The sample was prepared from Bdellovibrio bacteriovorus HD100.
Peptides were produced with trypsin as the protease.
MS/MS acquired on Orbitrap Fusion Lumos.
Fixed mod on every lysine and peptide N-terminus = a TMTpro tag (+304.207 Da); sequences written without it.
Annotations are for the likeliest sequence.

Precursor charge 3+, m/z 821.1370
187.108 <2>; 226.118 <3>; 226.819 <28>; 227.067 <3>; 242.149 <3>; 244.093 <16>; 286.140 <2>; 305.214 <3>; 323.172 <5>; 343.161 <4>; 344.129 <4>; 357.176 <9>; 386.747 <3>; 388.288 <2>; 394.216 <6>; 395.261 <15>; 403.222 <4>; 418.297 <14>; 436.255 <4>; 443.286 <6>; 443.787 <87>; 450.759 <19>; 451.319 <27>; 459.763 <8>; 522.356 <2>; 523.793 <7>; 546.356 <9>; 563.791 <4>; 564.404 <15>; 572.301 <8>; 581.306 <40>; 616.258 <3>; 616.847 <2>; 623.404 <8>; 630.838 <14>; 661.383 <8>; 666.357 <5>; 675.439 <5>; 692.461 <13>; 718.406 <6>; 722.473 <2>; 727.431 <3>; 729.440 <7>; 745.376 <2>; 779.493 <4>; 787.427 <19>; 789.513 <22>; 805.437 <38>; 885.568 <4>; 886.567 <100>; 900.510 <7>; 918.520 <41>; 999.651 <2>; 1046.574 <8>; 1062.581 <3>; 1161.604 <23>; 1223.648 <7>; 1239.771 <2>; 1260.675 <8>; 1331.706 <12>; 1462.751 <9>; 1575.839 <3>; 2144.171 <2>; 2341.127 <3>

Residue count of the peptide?
Number of residues: 17.

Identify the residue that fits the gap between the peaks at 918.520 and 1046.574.
The residue mass of glutamine (Q) is 128.059, which matches the gap of 128.054.

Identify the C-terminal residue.
That is lysine (K).

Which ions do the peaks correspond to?
y1 +K 451.319
y2 +I 564.404
y3 +Q 692.461
y4 +P 789.513
y4++ 395.261
y5 +P 886.567
y5++ 443.787
y6 +I 999.651
b1 +L 418.297
b2 +Q 546.356
b3 +D 661.383
b4 +G 718.406
b5 +S 805.437
b6 +I 918.520
b7 +Q 1046.574
b8 +D 1161.604
b9 +V 1260.675
b10 +A 1331.706
b11 +M 1462.751
b12 +I 1575.839
y3-NH3 675.439
y4-NH3++ 386.747
b5-H2O 787.427
b6-H2O 900.510
PQ internal 226.118
IQ internal 242.149
QD internal 244.093
DVA internal 286.140
PPQ internal 323.172
QDV internal 343.161
IQD internal 357.176
IPPQ internal 436.255
intact tag 305.214

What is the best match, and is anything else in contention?
1. LQDGSIQDVAMIPPQIK | 0.99